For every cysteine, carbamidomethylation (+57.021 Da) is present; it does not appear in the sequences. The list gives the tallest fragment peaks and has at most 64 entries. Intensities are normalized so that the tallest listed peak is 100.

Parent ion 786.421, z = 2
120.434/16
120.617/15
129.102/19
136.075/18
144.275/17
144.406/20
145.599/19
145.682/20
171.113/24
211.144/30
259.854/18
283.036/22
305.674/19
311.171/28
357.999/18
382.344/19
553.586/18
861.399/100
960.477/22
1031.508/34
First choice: GIVSALAVPLMEEDK (confidence 90%)
Mods: none; Theoretical neutral mass: 1570.8276 Da; Share of listed intensity explained: 40%; Protein: Vitellogenin domain-containing protein (apobb.1, A0A671W882); Organism: Sparus aurata; Residues the ladder does not order: G1-I2, V3-L6, P9-K15
Assignments:
129.102  y1-18
171.113  b2
861.399  y7
960.477  y8
1031.508  y9

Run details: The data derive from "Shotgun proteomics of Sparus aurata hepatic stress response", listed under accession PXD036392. Organism(s): Sparus aurata. Sample conditions: material: liver; trial: overcrowding; time: 54 days. Proteolysis: trypsin. Mass spectrometer: Q Exactive.